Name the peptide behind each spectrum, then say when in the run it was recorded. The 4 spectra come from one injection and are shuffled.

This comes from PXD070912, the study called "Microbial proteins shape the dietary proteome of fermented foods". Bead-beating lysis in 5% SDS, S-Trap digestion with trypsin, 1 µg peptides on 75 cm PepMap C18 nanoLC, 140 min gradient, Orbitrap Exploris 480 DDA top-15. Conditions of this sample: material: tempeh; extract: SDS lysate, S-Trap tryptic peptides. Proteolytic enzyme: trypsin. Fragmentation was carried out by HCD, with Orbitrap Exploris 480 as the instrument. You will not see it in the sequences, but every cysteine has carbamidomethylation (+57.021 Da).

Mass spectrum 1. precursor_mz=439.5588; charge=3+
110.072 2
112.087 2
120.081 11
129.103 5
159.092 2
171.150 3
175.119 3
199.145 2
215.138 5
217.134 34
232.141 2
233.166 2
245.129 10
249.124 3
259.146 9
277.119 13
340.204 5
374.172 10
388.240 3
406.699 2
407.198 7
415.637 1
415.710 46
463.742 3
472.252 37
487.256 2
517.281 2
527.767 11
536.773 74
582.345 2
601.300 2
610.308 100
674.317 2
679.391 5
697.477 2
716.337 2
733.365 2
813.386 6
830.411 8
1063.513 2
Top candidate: PFELPSEERGR
Confidence: very strong
Explained peaks: {"112.087": "imm R-NH3", "120.081": "imm F", "175.119": "y(1)", "217.134": "a(2)", "232.141": "y(2)", "245.129": "b(2)", "249.124": "internal FE-CO", "259.146": "y(4)^2+", "277.119": "internal FE", "374.172": "b(3)", "388.240": "y(3)", "407.198": "y(7)-NH3^2+", "415.710": "y(7)^2+", "463.742": "y(8)-NH3^2+", "472.252": "y(8)^2+", "487.256": "b(4)", "517.281": "y(4)", "527.767": "y(9)-H2O^2+", "536.773": "y(9)^2+", "601.300": "y(10)-H2O^2+", "610.308": "y(10)^2+", "716.337": "y(6)-NH3", "733.365": "y(6)", "813.386": "y(7)-NH3", "830.411": "y(7)"}
RT (min): 82.4

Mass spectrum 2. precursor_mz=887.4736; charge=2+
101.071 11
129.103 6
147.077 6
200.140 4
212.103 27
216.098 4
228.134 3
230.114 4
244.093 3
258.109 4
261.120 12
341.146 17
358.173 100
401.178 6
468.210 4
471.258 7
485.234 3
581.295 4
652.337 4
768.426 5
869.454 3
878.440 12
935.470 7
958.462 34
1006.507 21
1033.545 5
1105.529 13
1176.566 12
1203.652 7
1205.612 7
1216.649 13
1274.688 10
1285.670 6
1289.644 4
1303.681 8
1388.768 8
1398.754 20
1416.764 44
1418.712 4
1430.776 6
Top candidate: NTQGVAGLGHAPISLPNQ
Confidence: very strong
Explained peaks: {"101.071": "imm Q", "147.077": "y(1)", "212.103": "internal PN", "216.098": "b(2)", "228.134": "internal GVA", "230.114": "internal TQ", "244.093": "y(2)-NH3", "261.120": "y(2)", "341.146": "y(3)-NH3", "358.173": "y(3)", "401.178": "b(4)", "471.258": "y(4)", "652.337": "b(14)^2+", "768.426": "y(7)", "935.470": "b(10)", "1006.507": "b(11)", "1033.545": "y(10)", "1203.652": "y(12)", "1216.649": "b(13)", "1274.688": "y(13)", "1285.670": "b(14)-H2O", "1303.681": "b(14)", "1388.768": "a(15)", "1398.754": "b(15)-H2O", "1416.764": "b(15)", "1430.776": "y(15)"}
RT (min): 72.8

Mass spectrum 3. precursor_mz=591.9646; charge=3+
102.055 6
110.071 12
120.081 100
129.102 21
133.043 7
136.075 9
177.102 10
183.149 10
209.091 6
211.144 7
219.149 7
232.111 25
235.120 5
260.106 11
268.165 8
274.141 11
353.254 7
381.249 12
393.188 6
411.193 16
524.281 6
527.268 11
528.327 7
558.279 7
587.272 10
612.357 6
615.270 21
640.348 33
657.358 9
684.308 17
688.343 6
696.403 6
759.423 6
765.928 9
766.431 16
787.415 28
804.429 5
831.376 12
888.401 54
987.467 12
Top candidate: CVPIGLFVGFCIHPTG
Confidence: very strong
Explained peaks: {"110.071": "imm H", "120.081": "imm F", "133.043": "a(1)", "183.149": "internal PI-CO", "211.144": "internal PI", "232.111": "a(2)", "235.120": "internal HP", "260.106": "b(2)", "268.165": "internal PIG", "274.141": "y(3)", "381.249": "internal PIGL", "393.188": "y(4)-H2O", "411.193": "y(4)", "524.281": "y(5)", "527.268": "b(5)", "612.357": "a(6)", "640.348": "b(6)", "684.308": "y(6)", "759.423": "a(7)", "787.415": "b(7)", "831.376": "y(7)", "888.401": "y(8)", "987.467": "y(9)"}
RT (min): 112.6

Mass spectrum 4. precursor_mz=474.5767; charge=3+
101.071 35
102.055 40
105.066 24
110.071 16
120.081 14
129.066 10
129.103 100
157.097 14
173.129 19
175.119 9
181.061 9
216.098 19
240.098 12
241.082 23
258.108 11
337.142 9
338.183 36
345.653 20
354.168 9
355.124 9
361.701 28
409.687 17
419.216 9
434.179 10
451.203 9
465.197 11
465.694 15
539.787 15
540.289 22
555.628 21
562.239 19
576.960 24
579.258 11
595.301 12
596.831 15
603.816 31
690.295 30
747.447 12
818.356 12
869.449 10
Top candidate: SQQLQN(deam)LRDYR
Confidence: very strong
Explained peaks: {"101.071": "imm Q", "175.119": "y(1)", "216.098": "b(2)", "338.183": "y(2)", "361.701": "y(5)^2+", "419.216": "y(6)^2+", "539.787": "y(8)^2+", "595.301": "y(9)-NH3^2+", "603.816": "y(9)^2+"}
RT (min): 48.9